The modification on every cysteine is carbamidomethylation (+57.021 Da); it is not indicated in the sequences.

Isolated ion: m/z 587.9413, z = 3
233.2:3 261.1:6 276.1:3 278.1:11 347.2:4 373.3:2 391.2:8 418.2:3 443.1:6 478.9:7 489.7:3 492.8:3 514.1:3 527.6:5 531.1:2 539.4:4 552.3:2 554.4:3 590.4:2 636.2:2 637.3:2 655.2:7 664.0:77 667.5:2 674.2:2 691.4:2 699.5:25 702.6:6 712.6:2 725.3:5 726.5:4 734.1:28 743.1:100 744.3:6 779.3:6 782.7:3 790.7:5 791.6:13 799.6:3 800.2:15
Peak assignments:
y2 +KE 276.1
y3 +D 391.2
y4 +Y 554.4
y5 +L 667.5
y10++ 664.0
y11++ +A 699.5
y12++ +S 743.1
y13++ +N 800.2
b2 +YN 278.1
y12-H2O++ 734.1
b2-NH3 261.1
b3-H2O 347.2
b4-H2O 418.2
Putative peptide: YNSAPNYRELYDKE, probability 0.99
Mass error: +0.8 ppm | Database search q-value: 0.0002 | Protein: Probable ketol-acid reductoisomerase, mitochondrial (ilv5, P78827) | Residues: 365-378 | Species: Schizosaccharomyces pombe | Order not shown by the fragments: P5-E9, K13-E14

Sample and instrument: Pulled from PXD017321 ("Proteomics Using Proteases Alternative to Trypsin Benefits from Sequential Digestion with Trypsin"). The sample was sourced from Schizosaccharomyces pombe OY26. Experimental condition: strain: oy26; material: whole cell lysate; extract: in-gel digest with GluC. The protease here was Glu-C. Spectra were recorded on LTQ Orbitrap Elite using CID fragmentation. Fragment m/z values are accurate only to about 0.5.